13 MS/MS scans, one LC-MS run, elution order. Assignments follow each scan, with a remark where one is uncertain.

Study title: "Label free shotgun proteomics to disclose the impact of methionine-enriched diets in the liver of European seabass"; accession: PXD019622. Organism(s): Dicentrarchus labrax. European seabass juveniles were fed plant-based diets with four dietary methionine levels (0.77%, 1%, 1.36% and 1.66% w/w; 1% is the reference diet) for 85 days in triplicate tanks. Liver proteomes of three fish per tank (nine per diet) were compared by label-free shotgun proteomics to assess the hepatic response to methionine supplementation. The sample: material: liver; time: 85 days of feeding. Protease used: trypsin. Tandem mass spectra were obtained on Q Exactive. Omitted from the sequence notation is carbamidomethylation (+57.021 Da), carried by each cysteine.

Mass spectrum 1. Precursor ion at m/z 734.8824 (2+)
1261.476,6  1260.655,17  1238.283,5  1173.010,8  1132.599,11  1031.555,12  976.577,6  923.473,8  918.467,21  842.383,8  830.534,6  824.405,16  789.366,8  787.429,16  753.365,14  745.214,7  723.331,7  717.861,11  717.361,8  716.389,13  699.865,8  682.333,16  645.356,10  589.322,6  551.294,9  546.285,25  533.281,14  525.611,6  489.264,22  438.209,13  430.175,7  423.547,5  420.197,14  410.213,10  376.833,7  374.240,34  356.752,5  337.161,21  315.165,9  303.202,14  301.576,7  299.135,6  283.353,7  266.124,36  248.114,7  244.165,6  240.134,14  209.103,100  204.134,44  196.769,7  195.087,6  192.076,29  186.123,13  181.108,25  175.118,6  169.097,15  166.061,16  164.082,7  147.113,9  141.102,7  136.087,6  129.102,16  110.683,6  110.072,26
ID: AHGATIMAAVGDAVGK
Posterior probability: 0.99
Runners-up: none
What each peak is:
1261.476,6[?]  1260.655,17[y14]  1238.283,5[?]  1173.010,8[?]  1132.599,11[y12]  1031.555,12[y11]  976.577,6[?]  923.473,8[b10]  918.467,21[y10]  842.383,8[?]  830.534,6[?]  824.405,16[b9]  789.366,8[?]  787.429,16[y9]  753.365,14[b8]  745.214,7[?]  723.331,7[?]  717.861,11[?]  717.361,8[?]  716.389,13[y8]  699.865,8[?]  682.333,16[b7]  645.356,10[y7]  589.322,6[?]  551.294,9[b6]  546.285,25[y6]  533.281,14[b6-H2O]  525.611,6[?]  489.264,22[y5]  438.209,13[b5]  430.175,7[?]  423.547,5[?]  420.197,14[b5-H2O]  410.213,10[a5]  376.833,7[?]  374.240,34[y4]  356.752,5[?]  337.161,21[b4]  315.165,9[?]  303.202,14[y3]  301.576,7[?]  299.135,6[?]  283.353,7[?]  266.124,36[b3]  248.114,7[b3-H2O]  244.165,6[?]  240.134,14[?]  209.103,100[b2]  204.134,44[y2]  196.769,7[?]  195.087,6[internal HG]  192.076,29[?]  186.123,13[y2-H2O]  181.108,25[a2]  175.118,6[?]  169.097,15[?]  166.061,16[?]  164.082,7[?]  147.113,9[y1]  141.102,7[?]  136.087,6[?]  129.102,16[y1-H2O]  110.683,6[?]  110.072,26[imm. H]

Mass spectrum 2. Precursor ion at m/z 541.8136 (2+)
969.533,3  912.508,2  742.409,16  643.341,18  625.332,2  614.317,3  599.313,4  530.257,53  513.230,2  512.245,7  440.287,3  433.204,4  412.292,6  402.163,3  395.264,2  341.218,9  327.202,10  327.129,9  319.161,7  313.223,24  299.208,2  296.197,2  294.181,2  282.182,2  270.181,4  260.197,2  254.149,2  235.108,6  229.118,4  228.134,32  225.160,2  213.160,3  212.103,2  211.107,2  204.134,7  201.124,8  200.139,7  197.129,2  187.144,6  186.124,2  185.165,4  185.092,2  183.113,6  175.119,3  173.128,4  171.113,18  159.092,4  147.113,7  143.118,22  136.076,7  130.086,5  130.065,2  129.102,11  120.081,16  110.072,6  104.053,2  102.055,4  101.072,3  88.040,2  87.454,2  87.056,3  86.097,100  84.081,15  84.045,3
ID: LGGIVLPNDGK
Posterior probability: 0.99
Runners-up: none
What each peak is:
969.533,3[y10]  912.508,2[y9]  742.409,16[y7]  643.341,18[y6]  625.332,2[y6-H2O]  614.317,3[?]  599.313,4[?]  530.257,53[y5]  513.230,2[y5-NH3]  512.245,7[y5-H2O]  440.287,3[b5]  433.204,4[y4]  412.292,6[a5]  402.163,3[?]  395.264,2[?]  341.218,9[b4]  327.202,10[internal GGIV]  327.129,9[internal PND]  319.161,7[y3]  313.223,24[a4]  299.208,2[?]  296.197,2[?]  294.181,2[?]  282.182,2[?]  270.181,4[internal GIV]  260.197,2[?]  254.149,2[?]  235.108,6[?]  229.118,4[?]  228.134,32[b3]  225.160,2[?]  213.160,3[internal IV]  212.103,2[internal PN]  211.107,2[?]  204.134,7[y2]  201.124,8[?]  200.139,7[a3]  197.129,2[?]  187.144,6[?]  186.124,2[y2-H2O]  185.165,4[internal IV-CO]  185.092,2[?]  183.113,6[?]  175.119,3[?]  173.128,4[?]  171.113,18[b2]  159.092,4[?]  147.113,7[y1]  143.118,22[a2]  136.076,7[?]  130.086,5[y1-NH3]  130.065,2[?]  129.102,11[y1-H2O]  120.081,16[?]  110.072,6[?]  104.053,2[?]  102.055,4[?]  101.072,3[?]  88.040,2[imm. D]  87.454,2[?]  87.056,3[imm. N]  86.097,100[imm. L/I]  84.081,15[imm. K-NH3]  84.045,3[?]

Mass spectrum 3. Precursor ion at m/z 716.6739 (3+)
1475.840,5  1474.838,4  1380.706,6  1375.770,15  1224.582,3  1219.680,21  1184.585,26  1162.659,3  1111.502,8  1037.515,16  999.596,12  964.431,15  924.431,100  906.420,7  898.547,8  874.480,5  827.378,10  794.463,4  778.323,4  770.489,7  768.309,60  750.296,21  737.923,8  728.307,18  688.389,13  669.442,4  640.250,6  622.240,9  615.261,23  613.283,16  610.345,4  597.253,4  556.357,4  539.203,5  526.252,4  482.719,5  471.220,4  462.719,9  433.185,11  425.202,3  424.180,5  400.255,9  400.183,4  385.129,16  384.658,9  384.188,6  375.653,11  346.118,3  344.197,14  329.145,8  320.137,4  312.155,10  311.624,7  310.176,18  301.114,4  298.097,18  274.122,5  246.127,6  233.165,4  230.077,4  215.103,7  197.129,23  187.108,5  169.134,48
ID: CHSPGTQPVFLPVDSTDYK
Posterior probability: 0.99
Runners-up: none
What each peak is:
1475.840,5[?]  1474.838,4[?]  1380.706,6[y12]  1375.770,15[?]  1224.582,3[b11]  1219.680,21[?]  1184.585,26[y10]  1162.659,3[?]  1111.502,8[b10]  1037.515,16[y9]  999.596,12[?]  964.431,15[b9]  924.431,100[y8]  906.420,7[y8-H2O]  898.547,8[?]  874.480,5[?]  827.378,10[y7]  794.463,4[?]  778.323,4[?]  770.489,7[?]  768.309,60[b7]  750.296,21[b7-H2O]  737.923,8[?]  728.307,18[y6]  688.389,13[?]  669.442,4[?]  640.250,6[b6]  622.240,9[b6-H2O]  615.261,23[internal PVDSTD]  613.283,16[y5]  610.345,4[?]  597.253,4[?]  556.357,4[?]  539.203,5[b5]  526.252,4[y4]  482.719,5[b9 2+]  471.220,4[?]  462.719,9[y8 2+]  433.185,11[b8 2+]  425.202,3[y3]  424.180,5[b8-H2O 2+]  400.255,9[?]  400.183,4[?]  385.129,16[b3]  384.658,9[b7 2+]  384.188,6[internal PGTQ]  375.653,11[b7-H2O 2+]  346.118,3[?]  344.197,14[internal PVF]  329.145,8[?]  320.137,4[?]  312.155,10[internal PVD]  311.624,7[b6-H2O 2+]  310.176,18[y2]  301.114,4[?]  298.097,18[b2]  274.122,5[?]  246.127,6[?]  233.165,4[?]  230.077,4[?]  215.103,7[?]  197.129,23[internal PV]  187.108,5[?]  169.134,48[internal PV-CO]
Likely also present: VDNACLVGVGYTQTLRPGVK/3 at m/z 716.38, with b2 215.103 | b3 329.145 | b4 400.183 | y4 400.255 | y5 556.357 | y6 669.442 | y7 770.489 | y8 898.547 | y9 999.596 | y10 1162.659 | y11 1219.680 | y13 1375.770 | y14 1474.838

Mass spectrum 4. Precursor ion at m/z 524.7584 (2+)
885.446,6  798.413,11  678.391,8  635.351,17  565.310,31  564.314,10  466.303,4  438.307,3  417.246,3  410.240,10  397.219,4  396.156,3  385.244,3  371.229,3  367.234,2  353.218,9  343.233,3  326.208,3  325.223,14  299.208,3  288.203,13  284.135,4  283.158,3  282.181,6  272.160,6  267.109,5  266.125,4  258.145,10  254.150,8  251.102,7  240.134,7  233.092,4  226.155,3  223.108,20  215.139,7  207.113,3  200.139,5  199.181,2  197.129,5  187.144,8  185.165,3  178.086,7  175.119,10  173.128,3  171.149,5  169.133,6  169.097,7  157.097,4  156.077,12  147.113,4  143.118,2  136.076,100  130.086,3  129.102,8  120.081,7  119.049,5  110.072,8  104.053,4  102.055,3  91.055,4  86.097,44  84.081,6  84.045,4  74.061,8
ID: YSYAFELR
Posterior probability: 0.99
Runners-up: none
What each peak is:
885.446,6[y7]  798.413,11[y6]  678.391,8[?]  635.351,17[y5]  565.310,31[?]  564.314,10[y4]  466.303,4[?]  438.307,3[?]  417.246,3[y3]  410.240,10[?]  397.219,4[?]  396.156,3[b3-H2O]  385.244,3[?]  371.229,3[?]  367.234,2[?]  353.218,9[?]  343.233,3[?]  326.208,3[?]  325.223,14[?]  299.208,3[?]  288.203,13[y2]  284.135,4[?]  283.158,3[?]  282.181,6[?]  272.160,6[?]  267.109,5[?]  266.125,4[?]  258.145,10[?]  254.150,8[?]  251.102,7[b2]  240.134,7[?]  233.092,4[b2-H2O]  226.155,3[?]  223.108,20[a2]  215.139,7[?]  207.113,3[?]  200.139,5[?]  199.181,2[?]  197.129,5[?]  187.144,8[?]  185.165,3[?]  178.086,7[?]  175.119,10[y1]  173.128,3[?]  171.149,5[?]  169.133,6[?]  169.097,7[?]  157.097,4[?]  156.077,12[?]  147.113,4[?]  143.118,2[?]  136.076,100[imm. Y]  130.086,3[?]  129.102,8[?]  120.081,7[imm. F]  119.049,5[?]  110.072,8[?]  104.053,4[?]  102.055,3[imm. E]  91.055,4[?]  86.097,44[imm. L/I]  84.081,6[?]  84.045,4[imm. E-H2O]  74.061,8[?]

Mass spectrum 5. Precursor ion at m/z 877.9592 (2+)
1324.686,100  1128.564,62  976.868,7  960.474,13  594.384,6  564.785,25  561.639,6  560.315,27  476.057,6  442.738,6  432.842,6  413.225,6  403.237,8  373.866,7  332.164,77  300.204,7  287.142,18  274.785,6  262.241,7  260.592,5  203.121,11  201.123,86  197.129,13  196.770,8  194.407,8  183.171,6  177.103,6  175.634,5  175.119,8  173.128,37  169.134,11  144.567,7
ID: TVMVPVPAGVEDGQTVR
Posterior probability: 0.90
Runners-up: none
What each peak is:
1324.686,100[y13]  1128.564,62[y11]  976.868,7[?]  960.474,13[y9]  594.384,6[?]  564.785,25[y11 2+]  561.639,6[?]  560.315,27[y5]  476.057,6[?]  442.738,6[?]  432.842,6[?]  413.225,6[b4-H2O]  403.237,8[?]  373.866,7[?]  332.164,77[b3]  300.204,7[?]  287.142,18[?]  274.785,6[?]  262.241,7[?]  260.592,5[?]  203.121,11[?]  201.123,86[b2]  197.129,13[internal VP]  196.770,8[?]  194.407,8[?]  183.171,6[?]  177.103,6[?]  175.634,5[?]  175.119,8[y1]  173.128,37[a2]  169.134,11[internal VP-CO]  144.567,7[?]

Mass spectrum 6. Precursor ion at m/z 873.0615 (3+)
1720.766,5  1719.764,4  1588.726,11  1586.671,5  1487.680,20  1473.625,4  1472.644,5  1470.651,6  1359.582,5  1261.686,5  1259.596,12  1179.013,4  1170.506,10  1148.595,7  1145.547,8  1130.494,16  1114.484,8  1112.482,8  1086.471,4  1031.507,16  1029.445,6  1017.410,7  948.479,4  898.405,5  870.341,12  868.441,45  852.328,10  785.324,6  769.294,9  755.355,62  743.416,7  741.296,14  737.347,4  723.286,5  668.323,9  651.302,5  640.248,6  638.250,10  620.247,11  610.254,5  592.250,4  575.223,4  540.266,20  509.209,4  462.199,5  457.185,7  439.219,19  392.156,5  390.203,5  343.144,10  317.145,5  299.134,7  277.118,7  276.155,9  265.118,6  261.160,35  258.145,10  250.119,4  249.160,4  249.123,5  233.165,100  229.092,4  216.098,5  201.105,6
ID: LFEGENAHMTPMNNYISQTYEK
Posterior probability: 0.99
Runners-up: none
What each peak is:
1720.766,5[y14 M+1]  1719.764,4[y14]  1588.726,11[y13]  1586.671,5[b14]  1487.680,20[y12]  1473.625,4[?]  1472.644,5[?]  1470.651,6[y12-NH3]  1359.582,5[?]  1261.686,5[?]  1259.596,12[y10]  1179.013,4[y20 2+]  1170.506,10[y20-NH3 2+]  1148.595,7[?]  1145.547,8[y9]  1130.494,16[b10]  1114.484,8[y19 2+]  1112.482,8[b10-H2O]  1086.471,4[?]  1031.507,16[y8]  1029.445,6[b9]  1017.410,7[?]  948.479,4[?]  898.405,5[b8]  870.341,12[?]  868.441,45[y7]  852.328,10[?]  785.324,6[b14-NH3 2+]  769.294,9[?]  755.355,62[y6]  743.416,7[?]  741.296,14[?]  737.347,4[y6-H2O]  723.286,5[?]  668.323,9[y5]  651.302,5[y5-NH3]  640.248,6[?]  638.250,10[?]  620.247,11[internal PMNNY]  610.254,5[?]  592.250,4[?]  575.223,4[?]  540.266,20[y4]  509.209,4[?]  462.199,5[?]  457.185,7[internal PMNN]  439.219,19[y3]  392.156,5[internal NNY]  390.203,5[b3]  343.144,10[internal PMN]  317.145,5[internal SQT]  299.134,7[internal SQT-H2O]  277.118,7[internal FE]  276.155,9[y2]  265.118,6[internal TY]  261.160,35[b2]  258.145,10[y2-H2O]  250.119,4[?]  249.160,4[?]  249.123,5[internal FE-CO]  233.165,100[a2]  229.092,4[internal NN]  216.098,5[internal SQ]  201.105,6[?]

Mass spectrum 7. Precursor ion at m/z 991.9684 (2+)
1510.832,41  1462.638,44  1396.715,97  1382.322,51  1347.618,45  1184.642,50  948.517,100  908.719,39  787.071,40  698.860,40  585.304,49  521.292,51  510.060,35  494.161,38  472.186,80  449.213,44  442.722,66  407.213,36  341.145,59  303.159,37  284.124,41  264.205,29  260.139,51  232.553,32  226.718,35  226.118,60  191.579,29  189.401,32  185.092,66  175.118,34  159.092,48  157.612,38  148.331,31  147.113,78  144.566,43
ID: DPAGMDPDHVWQLSSSLK
Posterior probability: 0.90
Runners-up: none
What each peak is:
1510.832,41[?]  1462.638,44[b13]  1396.715,97[y12]  1382.322,51[?]  1347.618,45[?]  1184.642,50[y10]  948.517,100[y8]  908.719,39[?]  787.071,40[?]  698.860,40[y12 2+]  585.304,49[?]  521.292,51[y5]  510.060,35[?]  494.161,38[?]  472.186,80[b5]  449.213,44[internal PDHV]  442.722,66[?]  407.213,36[?]  341.145,59[b4]  303.159,37[?]  284.124,41[b3]  264.205,29[?]  260.139,51[?]  232.553,32[?]  226.718,35[?]  226.118,60[internal PAG]  191.579,29[?]  189.401,32[?]  185.092,66[a2]  175.118,34[?]  159.092,48[imm. W]  157.612,38[?]  148.331,31[?]  147.113,78[y1]  144.566,43[?]

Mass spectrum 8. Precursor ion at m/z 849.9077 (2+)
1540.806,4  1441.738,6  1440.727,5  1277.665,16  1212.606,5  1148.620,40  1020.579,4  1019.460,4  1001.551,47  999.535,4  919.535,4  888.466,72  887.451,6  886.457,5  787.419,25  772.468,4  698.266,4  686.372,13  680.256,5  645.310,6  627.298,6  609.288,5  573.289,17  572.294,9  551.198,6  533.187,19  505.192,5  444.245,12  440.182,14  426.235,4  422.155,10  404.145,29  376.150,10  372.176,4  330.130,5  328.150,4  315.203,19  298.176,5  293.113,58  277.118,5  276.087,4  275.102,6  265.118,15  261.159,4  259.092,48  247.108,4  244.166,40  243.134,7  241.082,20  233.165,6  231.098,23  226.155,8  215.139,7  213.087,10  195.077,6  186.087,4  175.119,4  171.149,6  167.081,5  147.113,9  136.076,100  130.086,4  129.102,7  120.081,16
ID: EEYEFLTTLEEAPK
Posterior probability: 0.99
Runners-up: none
What each peak is:
1540.806,4[?]  1441.738,6[y12 M+1]  1440.727,5[y12]  1277.665,16[y11]  1212.606,5[?]  1148.620,40[y10]  1020.579,4[?]  1019.460,4[?]  1001.551,47[y9]  999.535,4[?]  919.535,4[?]  888.466,72[y8]  887.451,6[?]  886.457,5[?]  787.419,25[y7]  772.468,4[?]  698.266,4[b5]  686.372,13[y6]  680.256,5[b5-H2O]  645.310,6[?]  627.298,6[?]  609.288,5[?]  573.289,17[y5]  572.294,9[?]  551.198,6[b4]  533.187,19[b4-H2O]  505.192,5[?]  444.245,12[y4]  440.182,14[internal YEF]  426.235,4[y4-H2O]  422.155,10[b3]  404.145,29[b3-H2O]  376.150,10[?]  372.176,4[internal LEE]  330.130,5[internal EEA]  328.150,4[?]  315.203,19[y3]  298.176,5[y3-NH3]  293.113,58[internal EY]  277.118,5[internal EF]  276.087,4[?]  275.102,6[internal EY-H2O]  265.118,15[internal EY-CO]  261.159,4[internal FL]  259.092,48[b2]  247.108,4[?]  244.166,40[y2]  243.134,7[internal LE]  241.082,20[b2-H2O]  233.165,6[internal FL-CO]  231.098,23[a2]  226.155,8[y2-H2O]  215.139,7[internal LT]  213.087,10[?]  195.077,6[?]  186.087,4[?]  175.119,4[?]  171.149,6[?]  167.081,5[?]  147.113,9[y1]  136.076,100[imm. Y]  130.086,4[y1-NH3]  129.102,7[y1-H2O]  120.081,16[imm. F]

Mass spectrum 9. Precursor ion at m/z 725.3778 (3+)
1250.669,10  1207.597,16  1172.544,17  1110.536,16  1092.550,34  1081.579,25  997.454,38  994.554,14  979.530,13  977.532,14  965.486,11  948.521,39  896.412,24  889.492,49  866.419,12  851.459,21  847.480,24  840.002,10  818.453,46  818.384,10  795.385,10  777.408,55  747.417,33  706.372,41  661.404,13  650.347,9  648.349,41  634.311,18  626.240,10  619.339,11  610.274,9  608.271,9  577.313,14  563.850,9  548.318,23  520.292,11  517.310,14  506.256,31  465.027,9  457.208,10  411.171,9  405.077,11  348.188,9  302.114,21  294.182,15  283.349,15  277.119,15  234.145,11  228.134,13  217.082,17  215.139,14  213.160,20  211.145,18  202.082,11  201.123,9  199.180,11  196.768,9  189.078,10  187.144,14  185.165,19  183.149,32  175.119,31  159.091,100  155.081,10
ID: VIESTQDLGNDLAAVMTIQR
Posterior probability: 0.90
Runners-up: none
What each peak is:
1250.669,10[?]  1207.597,16[?]  1172.544,17[b11]  1110.536,16[?]  1092.550,34[?]  1081.579,25[?]  997.454,38[?]  994.554,14[?]  979.530,13[?]  977.532,14[?]  965.486,11[?]  948.521,39[?]  896.412,24[?]  889.492,49[y8]  866.419,12[?]  851.459,21[?]  847.480,24[?]  840.002,10[?]  818.453,46[y7]  818.384,10[?]  795.385,10[?]  777.408,55[?]  747.417,33[y6]  706.372,41[?]  661.404,13[?]  650.347,9[?]  648.349,41[y5]  634.311,18[?]  626.240,10[?]  619.339,11[?]  610.274,9[?]  608.271,9[?]  577.313,14[?]  563.850,9[?]  548.318,23[?]  520.292,11[?]  517.310,14[y4]  506.256,31[?]  465.027,9[?]  457.208,10[?]  411.171,9[?]  405.077,11[?]  348.188,9[?]  302.114,21[?]  294.182,15[?]  283.349,15[?]  277.119,15[?]  234.145,11[?]  228.134,13[?]  217.082,17[?]  215.139,14[?]  213.160,20[b2]  211.145,18[?]  202.082,11[?]  201.123,9[?]  199.180,11[?]  196.768,9[?]  189.078,10[?]  187.144,14[?]  185.165,19[a2]  183.149,32[?]  175.119,31[y1]  159.091,100[?]  155.081,10[?]

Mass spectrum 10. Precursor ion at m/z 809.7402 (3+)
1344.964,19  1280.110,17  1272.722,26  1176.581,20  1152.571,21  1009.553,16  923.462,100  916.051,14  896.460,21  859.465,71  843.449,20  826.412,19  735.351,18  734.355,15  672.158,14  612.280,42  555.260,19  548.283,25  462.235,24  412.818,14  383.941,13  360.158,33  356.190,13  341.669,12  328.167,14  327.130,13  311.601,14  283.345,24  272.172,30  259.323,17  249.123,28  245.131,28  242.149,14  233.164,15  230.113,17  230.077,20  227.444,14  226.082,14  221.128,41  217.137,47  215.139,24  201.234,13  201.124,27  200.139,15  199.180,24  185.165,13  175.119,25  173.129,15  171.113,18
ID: MLDFGGLSNLQVTQPTIGM(ox)NFK
Posterior probability: 0.90
Runners-up: none
What each peak is:
1344.964,19[?]  1280.110,17[?]  1272.722,26[?]  1176.581,20[b11]  1152.571,21[y10]  1009.553,16[?]  923.462,100[y8]  916.051,14[?]  896.460,21[?]  859.465,71[y8-CH4SO]  843.449,20[?]  826.412,19[y7]  735.351,18[?]  734.355,15[b7]  672.158,14[?]  612.280,42[y5]  555.260,19[y4]  548.283,25[y5-CH4SO]  462.235,24[y8 2+]  412.818,14[?]  383.941,13[?]  360.158,33[b3]  356.190,13[internal NLQ]  341.669,12[?]  328.167,14[?]  327.130,13[?]  311.601,14[?]  283.345,24[?]  272.172,30[?]  259.323,17[?]  249.123,28[?]  245.131,28[b2]  242.149,14[?]  233.164,15[?]  230.113,17[?]  230.077,20[?]  227.444,14[?]  226.082,14[?]  221.128,41[?]  217.137,47[a2]  215.139,24[?]  201.234,13[?]  201.124,27[?]  200.139,15[?]  199.180,24[?]  185.165,13[?]  175.119,25[?]  173.129,15[?]  171.113,18[?]

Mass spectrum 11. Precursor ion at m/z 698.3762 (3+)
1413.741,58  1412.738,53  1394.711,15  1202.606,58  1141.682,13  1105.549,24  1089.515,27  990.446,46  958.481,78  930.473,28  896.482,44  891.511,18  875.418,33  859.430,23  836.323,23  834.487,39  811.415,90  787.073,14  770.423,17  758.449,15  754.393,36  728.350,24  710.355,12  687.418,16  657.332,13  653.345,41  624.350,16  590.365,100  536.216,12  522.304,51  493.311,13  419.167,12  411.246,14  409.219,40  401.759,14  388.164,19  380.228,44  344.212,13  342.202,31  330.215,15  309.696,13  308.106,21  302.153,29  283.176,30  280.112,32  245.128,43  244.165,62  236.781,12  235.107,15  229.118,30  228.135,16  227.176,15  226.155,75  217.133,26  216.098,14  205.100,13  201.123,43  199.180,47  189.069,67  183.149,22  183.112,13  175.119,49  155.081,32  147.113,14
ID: MGIPGPKPIPFFGTMLAYR
Posterior probability: 0.99
Runners-up: none
What each peak is:
1413.741,58[y12 M+1]  1412.738,53[y12]  1394.711,15[?]  1202.606,58[y10]  1141.682,13[?]  1105.549,24[y9]  1089.515,27[?]  990.446,46[?]  958.481,78[y8]  930.473,28[?]  896.482,44[y16 2+]  891.511,18[b9]  875.418,33[?]  859.430,23[?]  836.323,23[?]  834.487,39[?]  811.415,90[y7]  787.073,14[?]  770.423,17[?]  758.449,15[?]  754.393,36[y6]  728.350,24[?]  710.355,12[?]  687.418,16[?]  657.332,13[?]  653.345,41[y5]  624.350,16[?]  590.365,100[internal PGPKPI]  536.216,12[?]  522.304,51[y4]  493.311,13[?]  419.167,12[?]  411.246,14[?]  409.219,40[y3]  401.759,14[?]  388.164,19[?]  380.228,44[internal PGPK]  344.212,13[?]  342.202,31[?]  330.215,15[?]  309.696,13[?]  308.106,21[?]  302.153,29[b3]  283.176,30[internal GPK]  280.112,32[?]  245.128,43[?]  244.165,62[?]  236.781,12[?]  235.107,15[?]  229.118,30[?]  228.135,16[?]  227.176,15[?]  226.155,75[?]  217.133,26[?]  216.098,14[?]  205.100,13[?]  201.123,43[?]  199.180,47[?]  189.069,67[b2]  183.149,22[?]  183.112,13[?]  175.119,49[y1]  155.081,32[?]  147.113,14[?]
Likely also present: CFLDGNELTLADCNLLPK/3 at m/z 698.34, with y1 147.113 | y2 244.165 | b2 308.106 | b4 536.216 | b7 836.323 | y7 859.430 | y8 930.473

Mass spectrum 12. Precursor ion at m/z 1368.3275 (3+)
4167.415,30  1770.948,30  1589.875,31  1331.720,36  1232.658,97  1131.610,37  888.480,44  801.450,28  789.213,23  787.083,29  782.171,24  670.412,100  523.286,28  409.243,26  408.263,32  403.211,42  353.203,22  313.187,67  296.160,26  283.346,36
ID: QALLDSGYFGDDILCHFCASMISGLVTTAASMPVDIVK
Posterior probability: 0.60
Runners-up: none
What each peak is:
4167.415,30[?]  1770.948,30[?]  1589.875,31[?]  1331.720,36[y13]  1232.658,97[y12]  1131.610,37[y11]  888.480,44[y8]  801.450,28[y7]  789.213,23[?]  787.083,29[?]  782.171,24[?]  670.412,100[y6]  523.286,28[b5-H2O]  409.243,26[b4-NH3]  408.263,32[b4-H2O]  403.211,42[?]  353.203,22[?]  313.187,67[b3]  296.160,26[b3-NH3]  283.346,36[?]

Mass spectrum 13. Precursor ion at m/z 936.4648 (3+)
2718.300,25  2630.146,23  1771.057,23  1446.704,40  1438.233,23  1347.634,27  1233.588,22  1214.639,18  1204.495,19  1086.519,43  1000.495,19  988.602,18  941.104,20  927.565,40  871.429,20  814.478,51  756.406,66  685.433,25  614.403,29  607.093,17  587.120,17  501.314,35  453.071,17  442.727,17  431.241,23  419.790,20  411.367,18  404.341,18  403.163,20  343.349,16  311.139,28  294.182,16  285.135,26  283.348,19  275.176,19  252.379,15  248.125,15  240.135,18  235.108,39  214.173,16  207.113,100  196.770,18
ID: SFEGLFYFLGSIVNFSQDPEVHFK
Posterior probability: 0.90
Runners-up: none
What each peak is:
2718.300,25[?]  2630.146,23[?]  1771.057,23[?]  1446.704,40[y12]  1438.233,23[?]  1347.634,27[y11]  1233.588,22[y10]  1214.639,18[?]  1204.495,19[?]  1086.519,43[y9]  1000.495,19[?]  988.602,18[?]  941.104,20[?]  927.565,40[?]  871.429,20[y7]  814.478,51[?]  756.406,66[y6]  685.433,25[?]  614.403,29[?]  607.093,17[?]  587.120,17[?]  501.314,35[?]  453.071,17[?]  442.727,17[?]  431.241,23[y3]  419.790,20[?]  411.367,18[?]  404.341,18[?]  403.163,20[b4-H2O]  343.349,16[?]  311.139,28[?]  294.182,16[y2]  285.135,26[?]  283.348,19[?]  275.176,19[?]  252.379,15[?]  248.125,15[?]  240.135,18[?]  235.108,39[b2]  214.173,16[?]  207.113,100[a2]  196.770,18[?]